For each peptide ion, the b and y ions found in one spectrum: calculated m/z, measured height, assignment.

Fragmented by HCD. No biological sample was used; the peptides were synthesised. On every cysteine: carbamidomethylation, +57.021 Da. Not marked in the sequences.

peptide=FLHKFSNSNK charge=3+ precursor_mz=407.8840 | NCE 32
- 961.485 (20) (y8);
- 824.426 (460) (y7);
- 760.414 (20) (b6);
- 696.331 (659) (y6);
- 673.382 (20) (b5);
- 549.263 (310) (y5);
- 537.788 (150) (y9^2);
- 526.314 (90) (b4);
- 481.246 (999) (y8^2);
- 462.231 (140) (y4);
- 412.717 (130) (y7^2);
- 398.219 (140) (b3);
- 380.711 (20) (b6^2);
- 348.188 (240) (y3);
- 261.156 (280) (y2);
- 147.113 (300) (y1)

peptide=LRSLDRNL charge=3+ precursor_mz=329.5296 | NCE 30
- 717.389 (20) (y6);
- 630.357 (20) (y5);
- 585.336 (151) (b5);
- 517.273 (575) (y4);
- 470.309 (71) (b4);
- 437.249 (272) (y7^2);
- 428.243 (999) (b7^2);
- 402.246 (272) (y3);
- 371.222 (565) (b6^2);
- 357.224 (494) (b3);
- 270.192 (293) (b2);
- 246.145 (30) (y2);
- 179.116 (30) (b3^2);
- 132.102 (81) (y1)

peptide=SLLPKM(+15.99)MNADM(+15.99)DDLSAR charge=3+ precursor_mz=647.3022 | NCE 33
- 1401.544 (20) (y12);
- 1254.509 (50) (y11);
- 1123.468 (50) (y10);
- 1009.425 (90) (y9);
- 938.388 (150) (y8);
- 931.474 (30) (b8);
- 870.392 (90) (y15^2);
- 823.361 (170) (y7);
- 813.850 (390) (y14^2);
- 765.323 (70) (y13^2);
- 690.304 (20) (b12^2);
- 676.326 (420) (y6);
- 561.299 (370) (y5);
- 446.272 (410) (y4);
- 412.184 (30) (y7^2);
- 333.188 (230) (y3);
- 314.207 (100) (b3);
- 246.156 (100) (y2);
- 201.123 (999) (b2);
- 175.119 (180) (y1)

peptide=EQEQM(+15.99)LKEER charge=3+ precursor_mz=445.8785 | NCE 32
- 821.419 (128) (y6);
- 674.383 (457) (y5);
- 561.299 (819) (y4);
- 539.763 (404) (y8^2);
- 475.242 (223) (y7^2);
- 433.204 (999) (y3);
- 411.213 (584) (y6^2);
- 337.695 (181) (y5^2);
- 304.162 (797) (y2);
- 281.153 (234) (y4^2);
- 258.108 (181) (b2);
- 175.119 (383) (y1)

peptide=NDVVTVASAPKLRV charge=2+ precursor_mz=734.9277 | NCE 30
- 1239.778 (30) (y12);
- 1140.710 (370) (y11);
- 1041.641 (749) (y10);
- 940.594 (310) (y9);
- 841.525 (769) (y8);
- 786.399 (10) (b8);
- 770.488 (380) (y7);
- 699.367 (30) (b7);
- 683.456 (150) (y6);
- 677.906 (20) (y13^2);
- 676.388 (20) (b13^2);
- 628.330 (20) (b6);
- 620.393 (110) (y12^2);
- 612.419 (250) (y5);
- 570.859 (160) (y11^2);
- 529.262 (130) (b5);
- 521.324 (150) (y10^2);
- 470.801 (30) (y9^2);
- 428.214 (220) (b4);
- 421.266 (20) (y8^2);
- 387.271 (20) (y3);
- 329.146 (999) (b3);
- 274.187 (20) (y2);
- 230.077 (460) (b2)

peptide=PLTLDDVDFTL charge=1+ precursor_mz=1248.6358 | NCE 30
- 1016.494 (110) (b9);
- 869.425 (789) (b8);
- 754.398 (300) (b7);
- 655.330 (999) (b6);
- 540.303 (709) (b5);
- 425.276 (210) (b4);
- 312.192 (729) (b3);
- 211.144 (330) (b2)

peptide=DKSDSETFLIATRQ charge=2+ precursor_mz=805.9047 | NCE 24
- 1367.680 (571) (y12);
- 1165.621 (285) (y10);
- 1136.547 (428) (b10);
- 949.547 (143) (y8);
- 848.499 (143) (y7);
- 748.391 (285) (y13^2);
- 732.870 (856) (b13^2);
- 701.430 (285) (y6);
- 662.263 (143) (b6);
- 588.346 (285) (y5);
- 533.220 (285) (b5);
- 475.262 (428) (y4);
- 244.129 (714) (b2);
- 147.076 (999) (y1)

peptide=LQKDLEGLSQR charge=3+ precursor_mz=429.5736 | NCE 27
- 917.469 (160) (y8);
- 802.442 (70) (y7);
- 784.420 (130) (b7);
- 727.398 (30) (b6);
- 689.358 (170) (y6);
- 598.356 (80) (b5);
- 587.315 (140) (y10^2);
- 560.315 (969) (y5);
- 523.285 (390) (y9^2);
- 503.294 (190) (y4);
- 485.272 (100) (b4);
- 392.714 (30) (b7^2);
- 390.210 (999) (y3);
- 364.203 (40) (b6^2);
- 303.178 (100) (y2);
- 299.682 (20) (b5^2);
- 280.661 (10) (y5^2);
- 252.150 (40) (y4^2);
- 243.140 (10) (b4^2);
- 242.150 (120) (b2);
- 195.608 (50) (y3^2);
- 175.119 (90) (y1)

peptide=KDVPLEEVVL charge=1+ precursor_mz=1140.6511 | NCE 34
- 1009.556 (450) (b9);
- 910.488 (999) (b8);
- 897.529 (30) (y8);
- 811.420 (919) (b7);
- 798.461 (240) (y7);
- 682.377 (470) (b6);
- 588.324 (10) (y5);
- 553.334 (270) (b5);
- 440.250 (80) (b4);
- 343.198 (579) (b3);
- 244.129 (210) (b2);
- 231.170 (40) (y2)

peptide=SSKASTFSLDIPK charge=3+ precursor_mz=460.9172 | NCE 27
- 1024.495 (30) (b10);
- 819.461 (100) (y7);
- 796.384 (80) (b8);
- 709.352 (110) (b7);
- 672.393 (919) (y6);
- 647.356 (30) (y12^2);
- 603.840 (40) (y11^2);
- 585.361 (400) (y5);
- 562.283 (430) (b6);
- 472.277 (519) (y4);
- 461.235 (120) (b5);
- 460.758 (60) (y8^2);
- 410.234 (60) (y7^2);
- 398.695 (50) (b8^2);
- 374.203 (70) (b4);
- 357.250 (170) (y3);
- 355.179 (20) (b7^2);
- 336.700 (70) (y6^2);
- 303.166 (20) (b3);
- 293.184 (569) (y5^2);
- 281.645 (10) (b6^2);
- 244.166 (999) (y2);
- 175.071 (50) (b2);
- 147.113 (70) (y1)